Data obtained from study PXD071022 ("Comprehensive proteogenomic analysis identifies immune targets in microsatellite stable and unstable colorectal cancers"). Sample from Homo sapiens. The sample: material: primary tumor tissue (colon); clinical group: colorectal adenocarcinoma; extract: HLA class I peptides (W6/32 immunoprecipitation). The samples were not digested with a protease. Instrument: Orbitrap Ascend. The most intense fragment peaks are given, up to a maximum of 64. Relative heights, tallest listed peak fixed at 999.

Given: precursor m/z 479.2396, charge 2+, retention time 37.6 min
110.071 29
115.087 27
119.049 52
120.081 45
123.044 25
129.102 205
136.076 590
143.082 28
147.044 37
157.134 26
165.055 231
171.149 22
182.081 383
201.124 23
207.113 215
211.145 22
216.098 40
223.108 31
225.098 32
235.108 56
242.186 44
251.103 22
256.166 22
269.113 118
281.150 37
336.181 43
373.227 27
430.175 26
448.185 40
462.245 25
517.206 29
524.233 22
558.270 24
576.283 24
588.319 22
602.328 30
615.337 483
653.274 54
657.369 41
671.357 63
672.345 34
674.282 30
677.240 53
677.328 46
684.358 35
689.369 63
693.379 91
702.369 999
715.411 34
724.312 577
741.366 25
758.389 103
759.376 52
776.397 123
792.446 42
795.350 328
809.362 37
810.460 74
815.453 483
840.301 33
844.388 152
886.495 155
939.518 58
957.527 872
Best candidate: IKMTNTSY
Probability: 99%
Not ruled out: none in contention
Theoretical neutral mass: 956.4637 Da
Precursor mass error: +1.0 ppm
Matched intensity: 24%
Organism: Homo sapiens
Observed mass: 956.465 Da
Order taken from the database: T4-N5
Matched peaks:
immonium Y	136.076
y1	182.081
b2	242.186
y2-H2O	251.103
y2	269.113
b6-H2O^2	336.181
b3	373.227
int MTNT	448.185
b5	588.319
b6-H2O	671.357
b6-NH3	672.345
b6	689.369
b7-H2O	758.389
b7-NH3	759.376
b7	776.397
y7	844.388
Likely interfering peptide: AAISHGRVF (2+, m/z 479.27): b2 143.082, b3 256.166, y5 615.337, b7 693.379, y6 702.369, b8 792.446, y7 815.453, y8 886.495